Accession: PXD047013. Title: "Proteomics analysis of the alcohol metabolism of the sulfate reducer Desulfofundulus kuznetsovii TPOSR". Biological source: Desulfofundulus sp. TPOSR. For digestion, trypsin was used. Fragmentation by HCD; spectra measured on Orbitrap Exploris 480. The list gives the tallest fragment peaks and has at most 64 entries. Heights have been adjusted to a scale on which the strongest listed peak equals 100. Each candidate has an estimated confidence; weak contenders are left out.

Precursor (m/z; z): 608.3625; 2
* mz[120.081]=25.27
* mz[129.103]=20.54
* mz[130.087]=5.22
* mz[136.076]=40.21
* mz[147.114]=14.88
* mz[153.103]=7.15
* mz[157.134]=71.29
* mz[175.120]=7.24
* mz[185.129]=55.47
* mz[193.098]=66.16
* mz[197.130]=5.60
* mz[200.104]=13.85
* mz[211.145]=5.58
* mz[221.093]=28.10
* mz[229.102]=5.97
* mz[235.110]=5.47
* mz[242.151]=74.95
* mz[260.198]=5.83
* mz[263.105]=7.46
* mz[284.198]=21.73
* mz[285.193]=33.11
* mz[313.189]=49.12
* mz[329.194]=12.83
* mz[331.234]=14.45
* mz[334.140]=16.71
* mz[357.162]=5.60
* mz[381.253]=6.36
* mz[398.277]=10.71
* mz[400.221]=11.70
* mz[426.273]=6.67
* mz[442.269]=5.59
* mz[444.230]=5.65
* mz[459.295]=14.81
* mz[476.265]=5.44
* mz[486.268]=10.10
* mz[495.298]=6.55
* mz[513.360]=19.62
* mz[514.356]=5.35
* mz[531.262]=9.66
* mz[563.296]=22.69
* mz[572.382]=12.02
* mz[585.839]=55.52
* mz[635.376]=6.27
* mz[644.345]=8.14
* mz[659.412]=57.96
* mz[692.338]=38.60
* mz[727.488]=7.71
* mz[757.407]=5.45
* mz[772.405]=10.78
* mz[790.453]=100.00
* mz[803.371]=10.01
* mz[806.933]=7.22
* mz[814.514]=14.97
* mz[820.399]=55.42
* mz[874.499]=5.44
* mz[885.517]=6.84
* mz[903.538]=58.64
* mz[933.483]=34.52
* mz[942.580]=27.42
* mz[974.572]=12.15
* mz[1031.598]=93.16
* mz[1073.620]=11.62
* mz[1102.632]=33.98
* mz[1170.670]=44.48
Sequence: LAGALMSIQAIK
Match confidence: 99%
Modifications: none
Share of listed intensity explained: 53%
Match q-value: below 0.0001
Measured neutral mass: 1214.710 Da
Peak assignments:
  147.114 y1
  260.198 y2
  331.234 y3
  459.295 y4
  572.382 y5
  659.412 y6
  790.453 y7
  903.538 y8
  974.572 y9
  1031.598 y10
  1102.632 y11
  185.129 b2
  242.151 b3
  313.189 b4
  426.273 b5
  644.345 b7
  129.103 y1-H2O
  130.087 y1-NH3
  442.269 y4-NH3
  157.134 a2
  285.193 a4
  398.277 a5
  200.104 QA internal
  400.221 SIQA internal